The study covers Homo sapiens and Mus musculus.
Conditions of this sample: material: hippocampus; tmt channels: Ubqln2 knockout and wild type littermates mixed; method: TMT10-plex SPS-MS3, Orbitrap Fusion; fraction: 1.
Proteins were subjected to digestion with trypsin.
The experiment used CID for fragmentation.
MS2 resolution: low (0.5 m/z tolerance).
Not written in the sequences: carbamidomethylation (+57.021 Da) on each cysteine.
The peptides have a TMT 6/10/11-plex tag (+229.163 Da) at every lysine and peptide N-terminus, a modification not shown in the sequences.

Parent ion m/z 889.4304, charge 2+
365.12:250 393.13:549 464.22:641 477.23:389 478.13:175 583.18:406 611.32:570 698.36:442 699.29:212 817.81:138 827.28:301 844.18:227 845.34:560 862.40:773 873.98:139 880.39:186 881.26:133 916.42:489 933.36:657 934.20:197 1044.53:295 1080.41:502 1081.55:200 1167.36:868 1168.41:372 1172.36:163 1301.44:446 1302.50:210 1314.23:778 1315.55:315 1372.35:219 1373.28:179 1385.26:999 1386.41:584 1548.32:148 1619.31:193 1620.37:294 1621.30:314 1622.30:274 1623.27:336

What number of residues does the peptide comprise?
14 residues long.

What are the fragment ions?
  477.23 y4
  862.40 y8
  933.36 y9 +A
  1080.41 y10 +F
  1167.36 y11 +S
  1314.23 y12 +F
  1385.26 y13 +A
  393.13 b1 +Y
  464.22 b2 +A
  611.32 b3 +F
  698.36 b4 +S
  845.34 b5 +F
  916.42 b6 +A
  1044.53 b8 +GA
  1172.36 b9 +Q
  1301.44 b10 +E
  1372.35 b11 +A
  844.18 y8-H2O
  827.28 b5-H2O
  365.12 a1
  583.18 a3
  880.39 prec-H2O²⁺
  699.29 b4 isotope
  934.20 y9 isotope
  1081.55 y10 isotope
  1168.41 y11 isotope
  1302.50 b10 isotope
  1373.28 b11 isotope
  1386.41 y13 isotope

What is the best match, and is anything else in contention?
YAFSFAGAQEACAR
Assignment confidence: secure
Other possibilities: none in contention